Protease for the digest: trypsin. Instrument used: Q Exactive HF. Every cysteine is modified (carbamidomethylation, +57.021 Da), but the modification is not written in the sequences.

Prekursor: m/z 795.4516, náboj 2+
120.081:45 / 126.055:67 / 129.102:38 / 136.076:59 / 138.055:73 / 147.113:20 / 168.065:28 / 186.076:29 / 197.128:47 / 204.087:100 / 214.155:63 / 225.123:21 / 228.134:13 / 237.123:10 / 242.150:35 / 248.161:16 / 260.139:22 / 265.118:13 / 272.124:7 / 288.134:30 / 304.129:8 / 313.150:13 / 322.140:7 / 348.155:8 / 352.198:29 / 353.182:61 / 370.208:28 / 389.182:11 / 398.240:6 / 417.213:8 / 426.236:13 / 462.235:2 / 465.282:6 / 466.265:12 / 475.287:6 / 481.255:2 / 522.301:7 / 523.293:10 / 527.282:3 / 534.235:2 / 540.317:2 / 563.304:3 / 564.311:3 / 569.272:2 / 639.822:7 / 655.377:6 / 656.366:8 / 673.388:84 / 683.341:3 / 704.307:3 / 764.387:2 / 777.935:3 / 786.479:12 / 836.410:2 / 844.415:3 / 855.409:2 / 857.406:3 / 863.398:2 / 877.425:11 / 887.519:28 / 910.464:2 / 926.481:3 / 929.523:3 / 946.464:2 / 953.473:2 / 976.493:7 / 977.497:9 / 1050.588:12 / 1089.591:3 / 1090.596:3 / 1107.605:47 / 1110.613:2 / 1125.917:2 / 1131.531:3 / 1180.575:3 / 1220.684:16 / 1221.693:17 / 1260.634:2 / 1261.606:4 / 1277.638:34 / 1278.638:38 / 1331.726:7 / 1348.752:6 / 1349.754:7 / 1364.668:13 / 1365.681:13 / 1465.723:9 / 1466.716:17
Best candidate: QIQLGYTLPTNLTK, very strong
Elemental formula: C72H120N18O22 | Matched intensity: 52% | Bond coverage: 10 of 13 | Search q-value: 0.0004 | Measured neutral mass: 1588.889 Da | Order not shown by the fragments: Q1-I2, P9-T10, N11-L12
Fragment assignments: 673.388 is y6; 214.155 is a2; 353.182 is b3-NH3; 136.076 is Imm-Y; 1107.605 is y10; 129.102 is y1-H2O; 242.150 is b2; 352.198 is b3-H2O; 370.208 is b3; 887.519 is y8; 225.123 is b2-NH3; 147.113 is y1; 1221.693 is y11 M+1; 1220.684 is y11; 248.161 is y2; 228.134 is NL internal; 426.236 is LPTN internal; 313.150 is PTN internal; 265.118 is YT internal; 786.479 is y7; 466.265 is b4-NH3; 1050.588 is y9; 523.293 is b5-NH3; 237.123 is YT-CO internal; 656.366 is y6-NH3; 304.129 is GYT-H2O internal; 1331.726 is y12-NH3; 522.301 is b5-H2O; 322.140 is GYT internal; 1349.754 is y12 M+1; 475.287 is y4; 1348.752 is y12; 655.377 is y6-H2O; 465.282 is b4-H2O; 527.282 is PTNLT internal; 1090.596 is y10-H2O M+1; 1089.591 is y10-H2O; 540.317 is b5; 462.235 is QLGY internal